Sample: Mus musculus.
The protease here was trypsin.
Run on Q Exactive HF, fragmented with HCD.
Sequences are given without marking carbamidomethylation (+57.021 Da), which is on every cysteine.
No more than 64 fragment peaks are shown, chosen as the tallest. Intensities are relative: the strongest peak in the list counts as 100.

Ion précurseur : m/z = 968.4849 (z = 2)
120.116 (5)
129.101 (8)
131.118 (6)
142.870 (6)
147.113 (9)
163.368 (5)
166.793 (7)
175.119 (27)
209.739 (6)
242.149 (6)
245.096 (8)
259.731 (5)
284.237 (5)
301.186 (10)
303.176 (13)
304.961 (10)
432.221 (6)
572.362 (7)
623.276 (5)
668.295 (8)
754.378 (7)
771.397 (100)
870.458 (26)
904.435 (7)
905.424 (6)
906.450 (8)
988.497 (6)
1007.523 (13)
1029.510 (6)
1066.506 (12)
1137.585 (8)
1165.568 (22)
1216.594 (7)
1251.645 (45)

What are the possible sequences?
IQTNNNPFHVPIEEQR
Confidence: 0.99

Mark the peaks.
175.12 [y1], 303.18 [y2], 432.22 [y3], 771.40 [y6], 870.46 [y7], 1007.52 [y8], 1251.65 [y10], 242.15 [b2], 1066.51 [b9], 1165.57 [b10], 754.38 [y6-NH3], 668.30 [b6-NH3]

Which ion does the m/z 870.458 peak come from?
The ion observed at m/z 870.458 is y7. It represents the last 7 residues (VPIEEQR), charge 1+.

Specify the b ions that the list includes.
b2, b9 and b10.

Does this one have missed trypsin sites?
None present.

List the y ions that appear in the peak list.
y1, y2, y3, y6, y7, y8 and y10.